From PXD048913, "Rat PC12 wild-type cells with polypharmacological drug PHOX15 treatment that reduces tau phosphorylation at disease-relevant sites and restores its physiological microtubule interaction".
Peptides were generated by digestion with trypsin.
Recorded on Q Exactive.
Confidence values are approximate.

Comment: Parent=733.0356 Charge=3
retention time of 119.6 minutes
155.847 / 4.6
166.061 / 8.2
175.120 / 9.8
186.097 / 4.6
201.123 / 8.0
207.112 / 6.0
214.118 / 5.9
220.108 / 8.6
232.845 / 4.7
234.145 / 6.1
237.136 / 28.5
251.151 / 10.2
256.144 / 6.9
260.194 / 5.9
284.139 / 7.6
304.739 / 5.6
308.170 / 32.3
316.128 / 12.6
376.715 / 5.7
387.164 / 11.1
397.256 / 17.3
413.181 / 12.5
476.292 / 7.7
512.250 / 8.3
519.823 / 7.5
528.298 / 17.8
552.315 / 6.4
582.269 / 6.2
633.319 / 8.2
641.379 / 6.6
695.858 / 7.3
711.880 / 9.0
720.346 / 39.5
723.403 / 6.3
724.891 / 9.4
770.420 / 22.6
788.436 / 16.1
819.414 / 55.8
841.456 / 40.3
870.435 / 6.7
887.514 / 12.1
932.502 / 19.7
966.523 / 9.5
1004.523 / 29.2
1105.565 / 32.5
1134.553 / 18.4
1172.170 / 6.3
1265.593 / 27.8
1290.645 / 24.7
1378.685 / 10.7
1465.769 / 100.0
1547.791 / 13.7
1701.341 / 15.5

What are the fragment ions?
b2 (237.136); int(HI) (251.151); int(PW-CO) (256.144); y2 (260.194); int(PW) (284.139); b3 (308.170); int(WE) (316.128); y6-H2O 2+ (376.715); y3 (397.256); int(PWE) (413.181); int(PWEV) (512.250); y4 (528.298); y5 (641.379); b6 (720.346); y6 (770.420); b7 (819.414); y7 (841.456); b8 (932.502); y8 (1004.523); y9 (1105.565); y10 (1265.593); y11 (1378.685)

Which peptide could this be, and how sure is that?
1. VHAPWEVLC(cam)TYAEIMHIK, 0.99

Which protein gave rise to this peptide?
Anoctamin (Ano6, A0A8I6AA94), residues 149 to 166 (not unique: other genes encoding it, 1).